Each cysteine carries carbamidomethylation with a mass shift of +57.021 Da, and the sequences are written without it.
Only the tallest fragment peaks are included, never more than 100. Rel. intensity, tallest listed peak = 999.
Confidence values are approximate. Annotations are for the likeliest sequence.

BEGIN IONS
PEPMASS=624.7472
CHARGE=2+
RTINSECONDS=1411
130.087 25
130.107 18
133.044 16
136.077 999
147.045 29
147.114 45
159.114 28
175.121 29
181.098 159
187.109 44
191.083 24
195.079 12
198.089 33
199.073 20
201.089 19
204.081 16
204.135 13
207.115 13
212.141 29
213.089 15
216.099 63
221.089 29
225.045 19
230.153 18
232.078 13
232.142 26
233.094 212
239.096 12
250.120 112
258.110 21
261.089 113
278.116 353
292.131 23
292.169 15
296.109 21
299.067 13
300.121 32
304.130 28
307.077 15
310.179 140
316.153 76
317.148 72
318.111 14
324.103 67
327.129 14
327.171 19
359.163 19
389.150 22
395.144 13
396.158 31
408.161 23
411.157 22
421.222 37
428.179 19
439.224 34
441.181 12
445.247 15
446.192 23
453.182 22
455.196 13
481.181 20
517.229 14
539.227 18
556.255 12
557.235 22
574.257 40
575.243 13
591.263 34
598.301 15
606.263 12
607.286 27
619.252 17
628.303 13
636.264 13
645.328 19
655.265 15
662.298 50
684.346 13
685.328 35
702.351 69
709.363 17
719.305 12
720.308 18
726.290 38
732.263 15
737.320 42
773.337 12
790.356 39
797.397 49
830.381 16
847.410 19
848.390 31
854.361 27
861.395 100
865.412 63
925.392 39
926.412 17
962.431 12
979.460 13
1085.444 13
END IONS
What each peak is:
- 133.044: immonium C(cam)
- 136.077: immonium Y
- 175.121: y1
- 232.142: y2
- 296.109: a2
- 324.103: b2
- 395.144: b3
- 591.263: y5-CH4SO
- 655.265: y5
- 662.298: y6-CH4SO
- 726.290: y6
- 790.356: y7-CH4SO
- 854.361: y7
- 861.395: y8-CH4SO
- 925.392: y8
- 1085.444: y9
Peptide candidates:
* YCAQAM[Oxidation]M[Oxidation]EGR (confident, 99%)
Calculated monoisotopic mass: 1247.4733 Da
Precursor mass error: +5.2 ppm
Explained intensity: 34%
Backbone bonds with an ion: 7 of 9
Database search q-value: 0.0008
From protein: Uncharacterized protein (A0A8R1WJT3)
Position in protein: 58-67
Taxon: Bombyx mori
Order not fixed by the main ion series: M6-E8

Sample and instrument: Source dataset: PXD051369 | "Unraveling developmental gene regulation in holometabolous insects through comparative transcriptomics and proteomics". Taxon: Bombyx mori. Sample conditions: material: whole animal; time: egg, freshly laid (white); stage: egg. Enzymatic digestion was performed using trypsin. Run on Orbitrap Exploris 480, fragmented with HCD.